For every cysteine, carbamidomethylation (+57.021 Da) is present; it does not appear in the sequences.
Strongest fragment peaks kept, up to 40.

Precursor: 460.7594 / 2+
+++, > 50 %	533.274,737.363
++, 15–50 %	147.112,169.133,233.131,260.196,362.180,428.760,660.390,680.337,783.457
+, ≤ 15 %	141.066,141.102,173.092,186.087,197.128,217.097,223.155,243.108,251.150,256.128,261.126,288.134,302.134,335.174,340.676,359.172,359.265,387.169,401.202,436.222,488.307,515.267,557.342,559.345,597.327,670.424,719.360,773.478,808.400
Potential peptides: {"M[Oxidation]ITAEVIK": "secure"}
Modified residues: oxidation on M1; Chemical formula: C40H73N9O13S; Calculated mass: 919.5049 Da; Explained intensity: 37%; Bond coverage: 7 of 7; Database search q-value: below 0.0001; Protein: UDP-3-O-acylglucosamine N-acyltransferase (lpxD, A0A150WKK2); Stretches of unproven order: none
Peak annotations:
ion	m/z
y6	660.390
a2	233.131
y1	147.112
parent-CH4SO^2+	428.760
y2	260.196
int TAE	302.134
b6-CH4SO	597.327
int TAEV	401.202
y5	559.345
y3	359.265
y7	773.478
b2-CH4SO	197.128
b2	261.126
y4	488.307
Probable second peptide in the scan: GGAGFPTGMK, charge 2, m/z 461.72; its peaks: b3 186.087, b4 243.108, y3 335.174, y4 436.222, y5 533.274, y7 737.363, y8 808.400

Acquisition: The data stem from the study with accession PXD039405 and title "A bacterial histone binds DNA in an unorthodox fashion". The sample: organism: Bdellovibrio bacteriovorus; material: cells; extract: whole cell extract; method: Q Exactive, HCD, 120 min gradient. Enzymatic digestion was performed using trypsin. Which fragmentation method? HCD.